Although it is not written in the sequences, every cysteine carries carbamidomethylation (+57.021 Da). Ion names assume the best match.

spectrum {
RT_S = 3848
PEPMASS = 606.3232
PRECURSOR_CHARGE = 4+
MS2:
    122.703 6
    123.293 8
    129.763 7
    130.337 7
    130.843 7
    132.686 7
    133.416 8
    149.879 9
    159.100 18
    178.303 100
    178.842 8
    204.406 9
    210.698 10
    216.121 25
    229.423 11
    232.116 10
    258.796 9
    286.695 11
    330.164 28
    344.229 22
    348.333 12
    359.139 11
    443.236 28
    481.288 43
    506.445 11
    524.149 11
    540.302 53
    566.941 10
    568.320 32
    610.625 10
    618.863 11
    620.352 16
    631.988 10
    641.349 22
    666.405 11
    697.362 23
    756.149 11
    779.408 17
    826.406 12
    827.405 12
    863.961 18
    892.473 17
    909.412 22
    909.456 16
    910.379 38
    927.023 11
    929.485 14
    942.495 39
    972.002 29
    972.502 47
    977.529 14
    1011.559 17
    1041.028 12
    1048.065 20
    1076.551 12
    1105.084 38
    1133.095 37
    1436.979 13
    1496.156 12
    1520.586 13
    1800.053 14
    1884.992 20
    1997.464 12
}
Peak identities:
- y4, 443.236
- z1 +R, 159.100
- z2 +G, 216.121
- z3 +N, 330.164
- z5 +LP, 540.302
- z6 +T, 641.349
- z12++, 620.352
- z17++, 863.961
- z19++ +SE, 972.002
- c4, 344.229
- c5 +H, 481.288
- c6 +S, 568.320
- c7 +E, 697.362
- c8 +E, 826.406
- c19++, 942.495
- c23++, 1133.095
- c8 M+1, 827.405
- z19++ M+1, 972.502
Peptide call: AALAHSEEVTASQVAATKTLPNGR
How sure: fairly high
Mods: none | Elemental formula: C102H172N32O36 | Error: +1.0 ppm | Matched intensity: 43% | Cleavages seen: 11 of 23 | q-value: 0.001 | Protein match: Plectin (PLEC, Q15149) | Taxon: Homo sapiens | Precursor neutral mass: 2421.264 Da | Order not shown by the fragments: A1-A4, V9-S12, Q13-K18, L20-P21

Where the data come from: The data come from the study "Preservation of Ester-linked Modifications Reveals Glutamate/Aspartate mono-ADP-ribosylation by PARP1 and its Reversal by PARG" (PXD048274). Sample source (organism): Homo sapiens. HPF1KO U2OS cells, 2 mM H2O2 10 min; whole cell or nuclear soluble lysate; acidic Arg-C Ultra digestion (pH 5, 3 h); anti-mono-ADPr peptide IP; Orbitrap Fusion Lumos with FAIMS, adenine-ion-triggered HCD or ETD fragmentation. Sample conditions: strain: U2OS; material: cells; genotype: HPF1 knockout; treatment: hydrogen peroxide; dose: 2 mM; time: 10 min; extract: whole cell lysate, mono-ADP-ribose peptide enrichment. Proteins were cut into peptides with trypsin. Run on Orbitrap Fusion Lumos, fragmented with ETD.